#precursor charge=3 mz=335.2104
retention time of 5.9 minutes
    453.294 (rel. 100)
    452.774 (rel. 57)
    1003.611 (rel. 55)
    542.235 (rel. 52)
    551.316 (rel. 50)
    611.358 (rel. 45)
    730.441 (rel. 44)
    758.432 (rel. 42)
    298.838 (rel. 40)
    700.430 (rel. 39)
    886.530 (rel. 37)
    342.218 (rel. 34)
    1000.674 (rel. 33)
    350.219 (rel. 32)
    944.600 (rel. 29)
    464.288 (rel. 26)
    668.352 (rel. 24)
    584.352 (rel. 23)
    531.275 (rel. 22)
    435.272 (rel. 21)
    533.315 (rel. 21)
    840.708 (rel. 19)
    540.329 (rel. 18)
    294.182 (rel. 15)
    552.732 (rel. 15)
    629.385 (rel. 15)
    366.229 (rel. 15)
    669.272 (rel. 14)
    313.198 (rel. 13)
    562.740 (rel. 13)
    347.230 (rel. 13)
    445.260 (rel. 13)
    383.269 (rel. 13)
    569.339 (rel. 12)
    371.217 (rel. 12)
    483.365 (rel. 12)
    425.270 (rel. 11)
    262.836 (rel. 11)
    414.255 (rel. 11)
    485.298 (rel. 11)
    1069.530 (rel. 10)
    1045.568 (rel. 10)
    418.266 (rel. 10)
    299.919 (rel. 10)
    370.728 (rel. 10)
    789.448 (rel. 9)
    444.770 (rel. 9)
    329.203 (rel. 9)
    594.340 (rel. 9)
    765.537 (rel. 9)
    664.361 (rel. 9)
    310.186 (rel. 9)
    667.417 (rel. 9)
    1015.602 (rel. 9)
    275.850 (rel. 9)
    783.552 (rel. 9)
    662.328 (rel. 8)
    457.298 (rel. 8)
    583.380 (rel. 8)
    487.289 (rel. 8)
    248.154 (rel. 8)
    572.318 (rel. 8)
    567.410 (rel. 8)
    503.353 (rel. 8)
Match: ARPKSAFKV
Estimated probability: 98%
Modifications: none
Precursor mass error: +11.9 ppm
Share of listed intensity explained: 35%
Cleavages seen: 5 of 8
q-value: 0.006
Source protein: Melanoma-associated antigen D1 (MAGED1, Q9Y5V3)
Protein positions: 72-80
Taxon: Homo sapiens
Residues the ladder does not order: A1-K4
Peak labels:
453.294: b4
1003.611: precursor
551.316: y5
611.358: b6
730.441: a7
758.432: b7
886.530: b8
464.288: y4
533.315: y5-H2O
540.329: b5
329.203: precursor-H2O 3+
594.340: b6-NH3

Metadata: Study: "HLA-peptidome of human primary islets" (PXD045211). Source species: Homo sapiens. Recorded for this sample: material: pancreatic islets; clinical group: non-diabetic donor; treatment: none (untreated); extract: HLA class I-bound peptides (W6/32 immunoprecipitation). The workflow contained no protease digestion step. Data were collected on timsTOF SCP.